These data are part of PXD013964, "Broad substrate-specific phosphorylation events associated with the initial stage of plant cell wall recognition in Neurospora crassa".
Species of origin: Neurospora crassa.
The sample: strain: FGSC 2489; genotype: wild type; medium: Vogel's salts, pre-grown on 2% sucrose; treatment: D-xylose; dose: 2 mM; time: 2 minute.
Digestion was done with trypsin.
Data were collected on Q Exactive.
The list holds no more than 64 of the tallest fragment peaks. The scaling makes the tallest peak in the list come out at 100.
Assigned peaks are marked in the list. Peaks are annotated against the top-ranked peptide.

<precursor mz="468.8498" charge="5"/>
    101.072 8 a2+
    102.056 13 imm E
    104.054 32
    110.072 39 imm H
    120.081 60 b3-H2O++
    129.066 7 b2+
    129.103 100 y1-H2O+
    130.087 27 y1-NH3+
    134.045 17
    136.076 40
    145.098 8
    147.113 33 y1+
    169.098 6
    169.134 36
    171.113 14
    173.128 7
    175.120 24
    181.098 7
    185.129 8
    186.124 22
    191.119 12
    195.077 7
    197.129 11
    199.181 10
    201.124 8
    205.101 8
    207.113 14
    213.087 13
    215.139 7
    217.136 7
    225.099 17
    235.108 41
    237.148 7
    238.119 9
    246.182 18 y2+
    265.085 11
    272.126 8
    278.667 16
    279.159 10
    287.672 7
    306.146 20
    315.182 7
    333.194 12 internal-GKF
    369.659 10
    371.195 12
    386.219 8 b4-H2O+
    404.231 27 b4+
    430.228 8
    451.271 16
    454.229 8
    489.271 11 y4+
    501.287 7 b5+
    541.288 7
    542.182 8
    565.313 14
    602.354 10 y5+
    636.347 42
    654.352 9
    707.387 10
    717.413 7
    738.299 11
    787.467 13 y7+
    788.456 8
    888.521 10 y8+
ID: AGKFPTPVSHSDDLTGKLNEVK
Certainty: probable
Alternative assignments: -
Modifications: none
Explained intensity: 38%
Bonds covered: 9 of 21
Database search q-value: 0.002
Protein's organism: Neurospora crassa
Observed mass: 2339.213 Da
Order not fixed by the main ion series: A1-G2, K3-F4, T6-L14, G16-K17, N19-E20